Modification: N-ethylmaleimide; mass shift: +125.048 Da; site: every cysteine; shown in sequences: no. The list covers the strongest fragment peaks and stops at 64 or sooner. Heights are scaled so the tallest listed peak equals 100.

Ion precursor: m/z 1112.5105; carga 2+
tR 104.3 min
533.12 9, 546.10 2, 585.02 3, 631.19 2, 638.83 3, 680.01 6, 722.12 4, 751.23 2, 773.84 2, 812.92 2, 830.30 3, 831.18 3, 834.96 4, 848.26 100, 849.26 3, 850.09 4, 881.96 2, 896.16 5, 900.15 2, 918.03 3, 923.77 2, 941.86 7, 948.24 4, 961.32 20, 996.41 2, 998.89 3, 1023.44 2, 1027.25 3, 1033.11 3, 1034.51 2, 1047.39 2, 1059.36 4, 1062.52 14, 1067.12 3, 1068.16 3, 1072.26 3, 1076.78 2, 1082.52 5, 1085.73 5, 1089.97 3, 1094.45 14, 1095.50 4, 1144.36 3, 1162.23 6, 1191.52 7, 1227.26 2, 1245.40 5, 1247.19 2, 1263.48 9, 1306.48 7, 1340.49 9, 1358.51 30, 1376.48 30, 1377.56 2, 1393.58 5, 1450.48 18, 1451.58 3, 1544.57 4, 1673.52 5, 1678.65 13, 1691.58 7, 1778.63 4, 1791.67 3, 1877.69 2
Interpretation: TMAELCGSDETLPAFSVEAK
Confidence: 99%
Chemical formula: C95H150N22O35S2 | Calculated monoisotopic mass: 2223.0075 Da | Explained intensity: 72% | Bond coverage: 15 of 19 | Protein: Mucin-2 (Fcgbp, E9Q9C6) | Location: 81-100 | Species: Mus musculus | Measured neutral mass: 2223.006 Da | Termini: one end was not made by the enzyme | Stretches of unproven order: T1-M2, A3-E4, E18-K20
Annotation:
533.12 9 (y(5)), 546.10 2 (b(5)), 585.02 3 (?), 631.19 2 (?), 638.83 3 (?), 680.01 6 (?), 722.12 4 (?), 751.23 2 (y(7)), 773.84 2 (?), 812.92 2 (?), 830.30 3 (y(8)-H2O), 831.18 3 (b(7)), 834.96 4 (?), 848.26 100 (y(8)), 849.26 3 (y(8) 13C), 850.09 4 (?), 881.96 2 (?), 896.16 5 (?), 900.15 2 (b(8)-H2O), 918.03 3 (?), 923.77 2 (?), 941.86 7 (?), 948.24 4 (?), 961.32 20 (y(9)), 996.41 2 (y(18)++), 998.89 3 (?), 1023.44 2 (?), 1027.25 3 (?), 1033.11 3 (b(9)), 1034.51 2 (?), 1047.39 2 (?), 1059.36 4 (?), 1062.52 14 (y(10)), 1067.12 3 (?), 1068.16 3 (?), 1072.26 3 (?), 1076.78 2 (?), 1082.52 5 (?), 1085.73 5 (?), 1089.97 3 (?), 1094.45 14 (?), 1095.50 4 (?), 1144.36 3 (b(10)-H2O), 1162.23 6 (b(10)), 1191.52 7 (y(11)), 1227.26 2 (?), 1245.40 5 (b(11)-H2O), 1247.19 2 (?), 1263.48 9 (b(11)), 1306.48 7 (y(12)), 1340.49 9 (?), 1358.51 30 (b(12)-H2O), 1376.48 30 (b(12)), 1377.56 2 (b(12) 13C), 1393.58 5 (y(13)), 1450.48 18 (y(14)), 1451.58 3 (y(14) 13C), 1544.57 4 (b(14)), 1673.52 5 (b(15)-H2O), 1678.65 13 (y(15)), 1691.58 7 (b(15)), 1778.63 4 (b(16)), 1791.67 3 (y(16)), 1877.69 2 (b(17))

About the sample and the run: Digest: trypsin. Fragmentation by CID; spectra measured on Orbitrap Fusion Lumos. The fragment scans are low resolution (about ±0.5 m/z).